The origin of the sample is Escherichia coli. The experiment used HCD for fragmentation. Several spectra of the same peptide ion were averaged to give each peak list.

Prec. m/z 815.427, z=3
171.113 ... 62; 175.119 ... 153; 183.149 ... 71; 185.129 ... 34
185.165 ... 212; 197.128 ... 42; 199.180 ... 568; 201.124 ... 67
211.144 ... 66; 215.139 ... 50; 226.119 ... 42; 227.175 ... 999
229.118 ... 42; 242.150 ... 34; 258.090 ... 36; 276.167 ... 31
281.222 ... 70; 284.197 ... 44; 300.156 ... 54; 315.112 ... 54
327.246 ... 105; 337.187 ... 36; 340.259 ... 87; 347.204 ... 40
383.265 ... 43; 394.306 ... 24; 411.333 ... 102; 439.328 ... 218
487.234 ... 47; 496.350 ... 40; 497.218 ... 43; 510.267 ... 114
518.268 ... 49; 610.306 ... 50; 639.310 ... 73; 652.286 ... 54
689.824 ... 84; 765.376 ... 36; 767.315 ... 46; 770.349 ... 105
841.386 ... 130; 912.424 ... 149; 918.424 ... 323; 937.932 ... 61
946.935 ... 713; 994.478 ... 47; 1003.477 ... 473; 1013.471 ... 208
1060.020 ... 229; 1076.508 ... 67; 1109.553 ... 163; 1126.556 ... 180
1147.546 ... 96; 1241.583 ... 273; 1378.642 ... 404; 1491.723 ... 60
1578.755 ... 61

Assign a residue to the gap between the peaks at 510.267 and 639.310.
The gap is 129.043, which matches glutamate (E), residue mass 129.043.

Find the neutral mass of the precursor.
The expression (m/z − 1.00728) × 3 evaluates to 2443.259 Da.

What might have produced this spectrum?
LLVIIGPC[+57.0215]SIHDLTAAMEYATR (confidence 99%)

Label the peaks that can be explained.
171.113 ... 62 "internal-IG"; 175.119 ... 153 "y1"; 183.149 ... 71 "?"; 185.129 ... 34 "?"
185.165 ... 212 "?"; 197.128 ... 42 "internal-LT-H2O"; 199.180 ... 568 "a2"; 201.124 ... 67 "internal-SI"
211.144 ... 66 "?"; 215.139 ... 50 "internal-LT"; 226.119 ... 42 "?"; 227.175 ... 999 "b2"
229.118 ... 42 "internal-DL"; 242.150 ... 34 "?"; 258.090 ... 36 "internal-PC[+57.0215]"; 276.167 ... 31 "y2"
281.222 ... 70 "?"; 284.197 ... 44 "internal-IIG"; 300.156 ... 54 "?"; 315.112 ... 54 "internal-GPC[+57.0215]"
327.246 ... 105 "?"; 337.187 ... 36 "?"; 340.259 ... 87 "?"; 347.204 ... 40 "y3"
383.265 ... 43 "internal-VIIG"; 394.306 ... 24 "?"; 411.333 ... 102 "a4"; 439.328 ... 218 "b4"
487.234 ... 47 "?"; 496.350 ... 40 "?"; 497.218 ... 43 "?"; 510.267 ... 114 "y4"
518.268 ... 49 "?"; 610.306 ... 50 "?"; 639.310 ... 73 "y5"; 652.286 ... 54 "?"
689.824 ... 84 "y12²⁺"; 765.376 ... 36 "?"; 767.315 ... 46 "?"; 770.349 ... 105 "y6"
841.386 ... 130 "y7"; 912.424 ... 149 "y8"; 918.424 ... 323 "y16²⁺"; 937.932 ... 61 "y17-H2O²⁺"
946.935 ... 713 "y17²⁺"; 994.478 ... 47 "y18-H2O²⁺"; 1003.477 ... 473 "y18²⁺"; 1013.471 ... 208 "y9"
1060.020 ... 229 "y19²⁺"; 1076.508 ... 67 "?"; 1109.553 ... 163 "y20²⁺"; 1126.556 ... 180 "y10"
1147.546 ... 96 "?"; 1241.583 ... 273 "y11"; 1378.642 ... 404 "y12"; 1491.723 ... 60 "y13"
1578.755 ... 61 "y14"

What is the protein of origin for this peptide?
Phospho-2-dehydro-3-deoxyheptonate aldolase, Trp-sensitive (aroH, P00887), residues 53 to 74.

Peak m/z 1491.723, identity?
The peak at m/z 1491.723 is y13: the last 13 residues (IHDLTAAMEYATR), charge 1+.

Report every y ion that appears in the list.
y1, y2, y3, y4, y5, y6, y7, y8, y9, y10, y11, y12, y13, y14, y16, y17, y18, y19 and y20.

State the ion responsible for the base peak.
What appears at m/z 227.175 is b2, namely the first 2 residues (LL), charge 1+.